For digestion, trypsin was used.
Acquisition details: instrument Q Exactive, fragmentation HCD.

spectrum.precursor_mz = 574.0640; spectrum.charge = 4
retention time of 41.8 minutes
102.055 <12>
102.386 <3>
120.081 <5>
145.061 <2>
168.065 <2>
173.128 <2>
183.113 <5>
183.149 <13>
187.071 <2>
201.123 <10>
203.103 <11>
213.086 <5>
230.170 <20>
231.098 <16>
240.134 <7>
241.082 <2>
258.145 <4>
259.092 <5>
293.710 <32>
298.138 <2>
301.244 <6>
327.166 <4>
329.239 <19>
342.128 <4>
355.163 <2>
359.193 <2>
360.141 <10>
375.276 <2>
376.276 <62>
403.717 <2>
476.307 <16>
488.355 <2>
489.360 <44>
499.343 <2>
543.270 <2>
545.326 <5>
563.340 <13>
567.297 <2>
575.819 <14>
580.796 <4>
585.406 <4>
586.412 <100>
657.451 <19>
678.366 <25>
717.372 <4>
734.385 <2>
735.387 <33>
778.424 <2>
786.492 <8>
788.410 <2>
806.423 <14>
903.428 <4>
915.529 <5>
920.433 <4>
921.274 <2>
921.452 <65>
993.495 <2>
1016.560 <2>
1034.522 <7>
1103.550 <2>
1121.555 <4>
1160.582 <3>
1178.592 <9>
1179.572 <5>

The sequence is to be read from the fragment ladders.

Precursor at m/z 574.0640 and 4+, hence neutral mass 2292.227 Da.

From a start of water plus a proton (19.018), the y ions read from the C-terminal end:
y1 376.276: +357.258 = K(+229.16)
y2 489.360: +113.084 = L/I
y3 586.412: +97.052 = P
y4 657.451: +71.039 = A
y5 786.492: +129.041 = E
y6 915.529: +129.037 = E
Final y -> MH+: 1377.71 = a gap (residues unknown)

From the N-terminus, the b series, with one proton (1.007) as its origin:
b1 329.239: +328.232 = V with the terminal +229.16
b2 476.307: +147.068 = F
b3 563.340: +87.033 = S
b4 678.366: +115.026 = perhaps D
b5 735.387: +57.021 = G
b6 806.423: +71.036 = A
b7 921.452: +115.029 = D
b(n) 1178.592: +257.140 = possibly R + T (order not shown)

Across the two ladders, b 1178.592 to the complement of y 915.529: 200.12 = possibly L/I + S, or T + V (order not shown)

From these steps alone: (+229.16)-VFS{115.026}GAD{257.140}{200.12}EEAPLK(+229.16). Read L as L or I.

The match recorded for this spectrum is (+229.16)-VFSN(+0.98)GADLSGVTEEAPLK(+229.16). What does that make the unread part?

115.026 Da is N(+0.98), whose residues add up to 115.027.
257.140 Da is LSG, whose residues add up to 257.138.
200.12 Da is VT, whose residues add up to 200.116.
Total: 2292.225 Da calculated, 2292.227 Da from the precursor.

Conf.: confident
Peak labels:
376.276 → y1
489.360 → y2
586.412 → y3
293.710 → y3 2+
657.451 → y4
786.492 → y5
915.529 → y6
329.239 → b1
476.307 → b2
563.340 → b3
678.366 → b4
735.387 → b5
806.423 → b6
921.452 → b7
1178.592 → b10
545.326 → b3-H2O
717.372 → b5-H2O
788.410 → b6-H2O
1103.550 → b9-H2O
1160.582 → b10-H2O
301.244 → a1
145.061 → internal SG
173.128 → internal LS-CO
183.113 → internal LS-H2O
187.071 → internal AD
201.123 → internal LS
203.103 → internal TE-CO
213.086 → internal TE-H2O
231.098 → internal TE
240.134 → internal LSG-H2O
241.082 → internal EE-H2O
258.145 → internal LSG
259.092 → internal EE
298.138 → internal EAP
342.128 → internal TEE-H2O
360.141 → internal TEE
102.055 → E immonium
120.081 → F immonium
230.170 → whole tag